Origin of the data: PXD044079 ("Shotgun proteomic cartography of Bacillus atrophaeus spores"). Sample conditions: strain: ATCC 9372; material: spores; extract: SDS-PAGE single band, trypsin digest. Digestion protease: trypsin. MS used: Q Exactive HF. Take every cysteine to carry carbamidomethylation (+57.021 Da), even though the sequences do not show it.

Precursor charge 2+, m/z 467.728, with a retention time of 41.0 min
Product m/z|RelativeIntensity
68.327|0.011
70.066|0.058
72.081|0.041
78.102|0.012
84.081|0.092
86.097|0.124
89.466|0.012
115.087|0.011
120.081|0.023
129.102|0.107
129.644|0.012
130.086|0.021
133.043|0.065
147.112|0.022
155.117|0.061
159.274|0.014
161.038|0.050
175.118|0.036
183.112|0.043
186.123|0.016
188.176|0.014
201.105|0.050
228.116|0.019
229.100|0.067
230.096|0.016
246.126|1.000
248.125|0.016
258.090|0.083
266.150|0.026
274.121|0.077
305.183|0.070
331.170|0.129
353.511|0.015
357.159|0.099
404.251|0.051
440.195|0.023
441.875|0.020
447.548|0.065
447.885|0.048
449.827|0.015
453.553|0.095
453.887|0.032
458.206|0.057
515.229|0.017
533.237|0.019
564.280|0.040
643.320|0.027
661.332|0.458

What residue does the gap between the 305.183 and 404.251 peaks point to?
Spacing 99.068 -> valine (V), residue mass 99.068.

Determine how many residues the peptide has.
It has 8 residues.

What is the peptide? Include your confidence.
CIPCVTGK [0.99]

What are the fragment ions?
147.11 [y1], 305.18 [y3], 404.25 [y4], 564.28 [y5], 661.33 [y6], 331.17 [y6²⁺], 274.12 [b2], 129.10 [y1-H2O], 130.09 [y1-NH3], 186.12 [y2-H2O], 643.32 [y6-H2O], 133.04 [a1], 246.13 [a2], 230.10 [internal-PC-CO], 258.09 [internal-PC], 357.16 [internal-PCV], 458.21 [internal-PCVT], 515.23 [internal-PCVTG], 70.07 [Imm-P], 72.08 [Imm-V], 84.08 [Imm-K-NH3], 86.10 [Imm-L/I]

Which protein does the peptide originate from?
L-threonine 3-dehydrogenase (tdh, A0ABM5LWF4), residues 101 to 108.

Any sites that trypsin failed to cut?
Missed sites: 0.

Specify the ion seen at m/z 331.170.
It is y6²⁺ at m/z 331.170: the last 6 residues (PCVTGK), charge 2+.

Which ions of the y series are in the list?
y1, y3, y4, y5 and y6.